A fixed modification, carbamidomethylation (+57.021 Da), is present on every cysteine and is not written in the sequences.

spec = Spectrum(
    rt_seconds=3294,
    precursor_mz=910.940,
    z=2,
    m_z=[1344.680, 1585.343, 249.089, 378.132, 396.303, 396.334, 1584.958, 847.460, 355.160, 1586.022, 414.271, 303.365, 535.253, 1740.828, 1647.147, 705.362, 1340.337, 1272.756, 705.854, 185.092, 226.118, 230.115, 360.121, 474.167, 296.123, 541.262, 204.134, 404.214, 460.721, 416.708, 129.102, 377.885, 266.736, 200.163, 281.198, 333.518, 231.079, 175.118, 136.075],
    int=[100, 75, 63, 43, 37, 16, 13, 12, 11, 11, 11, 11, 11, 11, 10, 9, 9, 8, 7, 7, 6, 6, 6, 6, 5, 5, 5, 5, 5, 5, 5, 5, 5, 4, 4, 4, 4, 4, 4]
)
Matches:
1. M[Oxidation]TEVPQESVVAVMAEGK 0.90
PTMs: oxidation on M1
Molecular formula: C76H129N19O28S2
Cleavages seen: 7 of 16
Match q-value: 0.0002
Precursor neutral mass: 1819.865 Da
Residues whose order the peaks leave open: M1-T2, P5-V10, A11-V12, A14-E15, G16-K17
Interpreted peaks: y13 at 1344.680; b2 at 249.089; b3 at 378.132; internal PQE at 355.160; y5 at 535.253; y7 at 705.362; b2-CH4SO at 185.092; internal PQ at 226.118; b3-H2O at 360.121; internal PQESV at 541.262; y2 at 204.134; y4 at 404.214; y1-H2O at 129.102; b2-H2O at 231.079

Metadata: In terms of species, the sample is from Schistosoma mansoni. Sample conditions: material: esophageal fragment of adult worm; time: adult, 45 days after mouse infection. Proteins were cut into peptides with trypsin. What were the spectra measured on? Q Exactive HF.